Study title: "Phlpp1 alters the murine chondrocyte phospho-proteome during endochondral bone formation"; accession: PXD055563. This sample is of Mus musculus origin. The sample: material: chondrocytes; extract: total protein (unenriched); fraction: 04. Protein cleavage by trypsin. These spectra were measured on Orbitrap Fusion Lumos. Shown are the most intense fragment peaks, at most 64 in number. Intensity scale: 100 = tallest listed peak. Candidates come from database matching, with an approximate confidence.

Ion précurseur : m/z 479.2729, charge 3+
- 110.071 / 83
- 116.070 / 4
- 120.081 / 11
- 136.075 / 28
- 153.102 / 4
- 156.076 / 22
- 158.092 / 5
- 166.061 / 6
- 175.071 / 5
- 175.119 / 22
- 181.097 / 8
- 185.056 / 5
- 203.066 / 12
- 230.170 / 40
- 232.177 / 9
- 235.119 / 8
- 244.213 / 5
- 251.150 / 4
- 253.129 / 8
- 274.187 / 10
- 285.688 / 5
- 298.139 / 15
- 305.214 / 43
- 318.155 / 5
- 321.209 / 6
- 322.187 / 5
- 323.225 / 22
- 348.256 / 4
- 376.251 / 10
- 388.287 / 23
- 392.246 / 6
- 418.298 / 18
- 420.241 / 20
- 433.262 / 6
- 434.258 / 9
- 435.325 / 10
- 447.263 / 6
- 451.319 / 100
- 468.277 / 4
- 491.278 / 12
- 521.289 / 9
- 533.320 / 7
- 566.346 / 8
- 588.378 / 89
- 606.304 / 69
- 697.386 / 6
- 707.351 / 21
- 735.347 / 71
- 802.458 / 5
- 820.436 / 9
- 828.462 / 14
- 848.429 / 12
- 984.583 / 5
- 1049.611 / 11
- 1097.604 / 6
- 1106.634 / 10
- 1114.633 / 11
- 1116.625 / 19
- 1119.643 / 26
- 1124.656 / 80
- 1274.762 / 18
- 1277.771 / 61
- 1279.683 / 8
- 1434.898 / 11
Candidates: {"(tmtpro)-DADELHK(tmtpro)": "70%", "(tmtpro)-DADEIHK(tmtpro)": "30%"}
These differ only by I and L, which have the same mass.
Neutral mass: 1434.797 Da
Fragment ions under the best match:
H immonium: 110.071
intact tag: 305.214
a1: 392.246
b1: 420.241
y1: 451.319
b2: 491.278
y2: 588.378
b3: 606.304
a4: 707.351
b4: 735.347
a5: 820.436
b5: 848.429